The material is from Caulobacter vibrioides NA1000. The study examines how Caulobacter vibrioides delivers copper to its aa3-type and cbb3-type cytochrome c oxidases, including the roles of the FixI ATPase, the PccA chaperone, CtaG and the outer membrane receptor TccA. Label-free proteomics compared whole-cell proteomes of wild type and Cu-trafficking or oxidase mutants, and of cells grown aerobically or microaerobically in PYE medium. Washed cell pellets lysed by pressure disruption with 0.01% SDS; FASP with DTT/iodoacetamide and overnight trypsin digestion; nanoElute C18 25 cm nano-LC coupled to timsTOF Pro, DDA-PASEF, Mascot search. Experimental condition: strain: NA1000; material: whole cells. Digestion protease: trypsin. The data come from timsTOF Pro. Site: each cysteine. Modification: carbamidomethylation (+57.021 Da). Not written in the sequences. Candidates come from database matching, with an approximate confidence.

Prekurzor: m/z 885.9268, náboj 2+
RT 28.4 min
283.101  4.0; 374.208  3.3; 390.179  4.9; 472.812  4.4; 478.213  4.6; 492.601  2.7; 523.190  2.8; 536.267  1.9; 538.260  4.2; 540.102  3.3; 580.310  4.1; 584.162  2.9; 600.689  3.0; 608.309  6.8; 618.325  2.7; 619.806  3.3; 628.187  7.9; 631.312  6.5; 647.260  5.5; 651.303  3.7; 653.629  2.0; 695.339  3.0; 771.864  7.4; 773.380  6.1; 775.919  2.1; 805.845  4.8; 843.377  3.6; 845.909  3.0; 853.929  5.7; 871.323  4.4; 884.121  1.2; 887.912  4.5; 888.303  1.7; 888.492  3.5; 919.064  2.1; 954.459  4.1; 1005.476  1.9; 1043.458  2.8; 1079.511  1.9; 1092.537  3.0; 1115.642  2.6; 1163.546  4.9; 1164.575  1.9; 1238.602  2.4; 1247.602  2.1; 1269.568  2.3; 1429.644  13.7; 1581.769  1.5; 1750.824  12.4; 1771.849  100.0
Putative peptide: DIIEHSAQM(ox)VEQAGAR (99%)
Modifications: oxidation on M9
Calculated mass: 1769.8366 Da
Bonds covered: 8 of 15
From protein: Polar localization protein TipN (tipN, A0A0H3C899)
Neutral mass: 1769.839 Da
Peak labels: 374.208: y4, 580.310: a5, 608.309: b5, 631.312: y6, 695.339: b6, 771.864: y14^2, 853.929: precursor-64^2, 1005.476: y9, 1163.546: y11, 1269.568: b11, 1429.644: y13